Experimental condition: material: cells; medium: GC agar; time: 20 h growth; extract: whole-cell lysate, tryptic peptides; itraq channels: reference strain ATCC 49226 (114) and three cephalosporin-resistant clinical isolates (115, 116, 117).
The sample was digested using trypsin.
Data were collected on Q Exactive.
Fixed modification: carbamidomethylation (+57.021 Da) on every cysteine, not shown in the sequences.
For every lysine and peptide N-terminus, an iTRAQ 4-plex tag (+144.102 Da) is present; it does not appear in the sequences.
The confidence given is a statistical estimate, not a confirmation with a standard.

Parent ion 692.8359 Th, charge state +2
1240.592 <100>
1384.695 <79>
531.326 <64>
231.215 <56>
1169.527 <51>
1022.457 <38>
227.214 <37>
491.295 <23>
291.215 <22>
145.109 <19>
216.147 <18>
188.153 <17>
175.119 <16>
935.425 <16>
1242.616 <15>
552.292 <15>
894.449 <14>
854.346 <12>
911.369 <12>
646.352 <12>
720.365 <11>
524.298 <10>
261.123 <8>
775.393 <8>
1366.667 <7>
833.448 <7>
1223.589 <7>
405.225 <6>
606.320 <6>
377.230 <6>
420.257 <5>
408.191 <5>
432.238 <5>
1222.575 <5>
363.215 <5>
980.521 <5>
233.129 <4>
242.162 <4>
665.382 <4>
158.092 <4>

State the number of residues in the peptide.
11 residues.

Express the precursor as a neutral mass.
1383.657 Da, found by subtracting 1.00728 from the m/z and multiplying the difference by 2.

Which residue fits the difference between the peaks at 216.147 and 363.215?
With a residue mass of 147.068, phenylalanine (F) matches the gap of 147.068.

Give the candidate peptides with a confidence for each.
  AFSCEN(+0.98)GLSVR (99%)

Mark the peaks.
y1 (175.119), y5 (531.326), y6 (646.352), y7 (775.393), y8 (935.425), y9 (1022.457), y10 (1169.527), b1 (216.147), b2 (363.215), b6 (854.346), b7 (911.369), y1-NH3 (158.092), b3-H2O (432.238), a1 (188.153), whole tag (145.109)